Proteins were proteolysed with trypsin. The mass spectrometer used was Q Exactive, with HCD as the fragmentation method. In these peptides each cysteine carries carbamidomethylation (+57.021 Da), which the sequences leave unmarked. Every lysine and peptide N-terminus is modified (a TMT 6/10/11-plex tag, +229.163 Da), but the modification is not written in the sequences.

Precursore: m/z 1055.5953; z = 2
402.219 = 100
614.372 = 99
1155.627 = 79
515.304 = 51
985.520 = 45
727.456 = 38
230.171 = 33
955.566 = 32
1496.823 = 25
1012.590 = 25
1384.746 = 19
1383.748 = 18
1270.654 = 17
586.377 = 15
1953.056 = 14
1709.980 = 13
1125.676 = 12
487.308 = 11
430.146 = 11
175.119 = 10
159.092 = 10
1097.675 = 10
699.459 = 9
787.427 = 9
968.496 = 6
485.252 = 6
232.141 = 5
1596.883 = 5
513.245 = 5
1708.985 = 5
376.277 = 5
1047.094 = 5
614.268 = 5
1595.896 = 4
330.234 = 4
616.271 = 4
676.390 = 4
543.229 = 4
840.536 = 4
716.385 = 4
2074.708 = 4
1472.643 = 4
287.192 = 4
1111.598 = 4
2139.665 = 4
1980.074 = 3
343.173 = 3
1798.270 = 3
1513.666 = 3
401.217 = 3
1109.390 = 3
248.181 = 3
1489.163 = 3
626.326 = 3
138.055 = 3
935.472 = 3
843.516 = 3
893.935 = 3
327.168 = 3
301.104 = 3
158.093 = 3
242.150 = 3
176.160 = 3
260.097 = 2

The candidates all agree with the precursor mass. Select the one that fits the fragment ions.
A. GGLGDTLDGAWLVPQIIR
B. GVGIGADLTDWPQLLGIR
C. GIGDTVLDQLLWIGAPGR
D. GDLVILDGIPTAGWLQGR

Answer: D

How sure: near certain, 99%
Labelled peaks: 158.093 y1-NH3, 159.092 imm(W), 175.119 y1, 230.171 intact tag, 232.141 y2, 242.150 int LQ, 287.192 b1, 327.168 int PTAG, 343.173 y3-NH3, 402.219 b2, 485.252 int GWLQ, 487.308 a3, 513.245 int PTAGW, 515.304 b3, 586.377 a4, 614.372 b4, 699.459 a5, 716.385 y6, 727.456 b5, 787.427 y7, 840.536 b6, 955.566 b7, 968.496 y9-NH3, 985.520 y9, 1012.590 b8, 1047.094 parent-NH3²⁺, 1097.675 a9, 1125.676 b9, 1155.627 y11, 1270.654 y12, 1383.748 y13, 1384.746 y13+i, 1496.823 y14, 1595.896 y15, 1708.985 y16